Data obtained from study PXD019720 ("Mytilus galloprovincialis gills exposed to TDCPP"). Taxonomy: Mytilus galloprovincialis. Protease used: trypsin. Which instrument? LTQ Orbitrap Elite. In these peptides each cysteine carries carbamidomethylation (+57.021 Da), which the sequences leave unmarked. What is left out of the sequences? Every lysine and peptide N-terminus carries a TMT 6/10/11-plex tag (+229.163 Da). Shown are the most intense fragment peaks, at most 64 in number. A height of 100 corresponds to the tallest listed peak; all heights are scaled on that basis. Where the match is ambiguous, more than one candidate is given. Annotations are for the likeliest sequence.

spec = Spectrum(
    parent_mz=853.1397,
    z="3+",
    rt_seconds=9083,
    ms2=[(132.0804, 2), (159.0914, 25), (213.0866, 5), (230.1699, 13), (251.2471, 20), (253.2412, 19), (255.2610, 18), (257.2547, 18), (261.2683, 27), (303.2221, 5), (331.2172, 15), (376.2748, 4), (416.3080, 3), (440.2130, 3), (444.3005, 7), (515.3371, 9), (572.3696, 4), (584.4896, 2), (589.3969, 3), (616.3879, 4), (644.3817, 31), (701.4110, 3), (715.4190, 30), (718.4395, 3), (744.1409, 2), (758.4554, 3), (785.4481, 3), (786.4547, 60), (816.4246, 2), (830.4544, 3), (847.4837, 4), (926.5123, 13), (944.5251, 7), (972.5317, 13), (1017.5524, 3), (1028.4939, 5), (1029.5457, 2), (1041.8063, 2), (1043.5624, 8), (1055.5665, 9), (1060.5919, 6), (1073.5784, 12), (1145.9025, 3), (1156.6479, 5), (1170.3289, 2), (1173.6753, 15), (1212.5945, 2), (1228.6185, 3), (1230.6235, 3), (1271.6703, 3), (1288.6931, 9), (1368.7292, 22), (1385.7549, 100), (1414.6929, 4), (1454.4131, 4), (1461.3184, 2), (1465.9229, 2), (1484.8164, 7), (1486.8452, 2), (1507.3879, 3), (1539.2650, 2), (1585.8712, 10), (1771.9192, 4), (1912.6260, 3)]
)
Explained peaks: {"376.2748": "y1+", "589.3969": "y3+", "718.4395": "y4+", "847.4837": "y5+", "1060.5919": "y7+", "1173.6753": "y8+", "1288.6931": "y9+", "1385.7549": "y10+", "1484.8164": "y11+", "1585.8712": "y12+", "331.2172": "b1+", "444.3005": "b2+", "515.3371": "b3+", "644.3817": "b4+", "715.4190": "b5+", "786.4547": "b6+", "972.5317": "b7+", "1073.5784": "b8+", "572.3696": "y3-NH3+", "701.4110": "y4-NH3+", "830.4544": "y5-NH3+", "1043.5624": "y7-NH3+", "1156.6479": "y8-NH3+", "1271.6703": "y9-NH3+", "1368.7292": "y10-NH3+", "1055.5665": "b8-H2O+", "303.2221": "a1+", "416.3080": "a2+", "616.3879": "a4+", "758.4554": "a6+", "213.0866": "int(PD)", "440.2130": "int(PDIN)", "159.0914": "imm. W", "230.1699": "cleaved tag"}
Peptide call: TIAEAAWTVPDINVEEGRK
Certainty: high
Mods: only the fixed ones
Calculated mass: 2556.3953 Da
Precursor error: +0.8 ppm
Bonds covered: 16 of 18
From protein: Uncharacterized protein (MGAL_10B086790, A0A8B6C5U0)
Position in protein: 153-171
Precursor neutral mass: 2556.397 Da
Residues whose order the peaks leave open: N13-V14, G17-R18